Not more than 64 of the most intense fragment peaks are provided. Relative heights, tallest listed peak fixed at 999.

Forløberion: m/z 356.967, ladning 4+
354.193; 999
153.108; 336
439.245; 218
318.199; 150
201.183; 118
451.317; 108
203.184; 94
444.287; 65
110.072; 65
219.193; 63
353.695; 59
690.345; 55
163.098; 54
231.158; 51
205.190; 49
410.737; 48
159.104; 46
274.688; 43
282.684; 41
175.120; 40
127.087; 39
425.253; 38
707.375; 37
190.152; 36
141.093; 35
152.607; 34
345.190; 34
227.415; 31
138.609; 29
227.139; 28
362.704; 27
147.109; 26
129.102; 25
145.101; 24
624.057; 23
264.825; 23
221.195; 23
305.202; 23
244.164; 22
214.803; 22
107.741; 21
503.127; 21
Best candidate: (itraq8)-RMDIGPK(itraq8) (98%)
Modifications: an iTRAQ 8-plex tag on the N-terminus and an iTRAQ 8-plex tag on K7
Chemical formula: C48[13C]14H109N17[15N]2O16S
Explained intensity: 48%
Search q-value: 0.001
Stretches of unproven order: M2-D3
Fragment assignments:
y1: 451.317
y2²⁺: 274.688
b1²⁺: 231.158
b3: 707.375
b3²⁺: 354.193
b4²⁺: 410.737
b5²⁺: 439.245
b3-NH3: 690.345
b3-H2O²⁺: 345.190

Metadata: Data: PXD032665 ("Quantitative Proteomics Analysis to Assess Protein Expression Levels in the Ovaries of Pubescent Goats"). The sample comes from Capra hircus. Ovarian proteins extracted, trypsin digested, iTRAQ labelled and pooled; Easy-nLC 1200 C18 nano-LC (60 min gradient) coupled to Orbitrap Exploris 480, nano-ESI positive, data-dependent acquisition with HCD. Sample details: strain: Anhui white goat; material: ovary; itraq mix: prepubertal and pubertal ovaries. The protein sample was treated with trypsin for digestion.